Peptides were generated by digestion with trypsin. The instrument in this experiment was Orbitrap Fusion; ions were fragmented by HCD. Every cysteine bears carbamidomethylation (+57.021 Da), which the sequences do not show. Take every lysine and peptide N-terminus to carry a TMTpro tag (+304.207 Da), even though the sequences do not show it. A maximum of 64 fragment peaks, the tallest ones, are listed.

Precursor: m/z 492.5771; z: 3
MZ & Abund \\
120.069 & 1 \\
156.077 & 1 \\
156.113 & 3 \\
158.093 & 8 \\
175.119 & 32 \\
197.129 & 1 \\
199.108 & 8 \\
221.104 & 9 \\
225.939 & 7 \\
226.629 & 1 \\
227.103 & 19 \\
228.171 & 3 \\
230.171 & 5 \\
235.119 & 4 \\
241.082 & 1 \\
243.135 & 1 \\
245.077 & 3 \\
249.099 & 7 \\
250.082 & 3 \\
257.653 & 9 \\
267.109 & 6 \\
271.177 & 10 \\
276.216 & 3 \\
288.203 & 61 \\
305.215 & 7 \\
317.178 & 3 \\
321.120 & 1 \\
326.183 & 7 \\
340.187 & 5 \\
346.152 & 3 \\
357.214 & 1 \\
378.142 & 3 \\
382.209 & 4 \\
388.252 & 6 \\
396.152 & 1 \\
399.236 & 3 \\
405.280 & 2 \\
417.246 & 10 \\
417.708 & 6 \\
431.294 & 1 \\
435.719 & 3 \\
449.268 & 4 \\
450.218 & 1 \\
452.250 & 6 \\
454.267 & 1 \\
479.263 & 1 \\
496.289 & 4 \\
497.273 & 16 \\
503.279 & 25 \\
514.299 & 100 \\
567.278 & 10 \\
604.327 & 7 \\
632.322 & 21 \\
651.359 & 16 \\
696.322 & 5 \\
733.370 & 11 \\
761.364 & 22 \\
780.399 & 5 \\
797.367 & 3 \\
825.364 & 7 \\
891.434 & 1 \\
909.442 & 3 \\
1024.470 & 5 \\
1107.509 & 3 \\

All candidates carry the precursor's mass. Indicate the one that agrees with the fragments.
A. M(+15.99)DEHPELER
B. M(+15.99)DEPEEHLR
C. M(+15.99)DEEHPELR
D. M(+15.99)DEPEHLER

Chosen: C (M(+15.99)DEEHPELR).

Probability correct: 0.99
Annotation: 175.12 y1, 288.20 y2, 417.25 y3, 514.30 y4, 257.65 y4^2, 651.36 y5, 326.18 y5^2, 780.40 y6, 909.44 y7, 1024.47 y8, 452.25 b1, 567.28 b2, 696.32 b3, 825.36 b4, 158.09 y1-NH3, 271.18 y2-NH3, 399.24 y3-H2O, 496.29 y4-H2O, 497.27 y4-NH3, 317.18 y5-H2O^2, 891.43 y7-H2O, 503.28 b2-CH4SO, 632.32 b3-CH4SO, 761.36 b4-CH4SO, 797.37 a4, 199.11 int(PE-CO), 227.10 int(PE), 235.12 int(HP), 243.14 int(EL), 245.08 int(DE), 249.10 int(EH-H2O), 267.11 int(EH), 340.19 int(PEL), 378.14 int(EEH-H2O), 396.15 int(EEH), 305.22 tag ion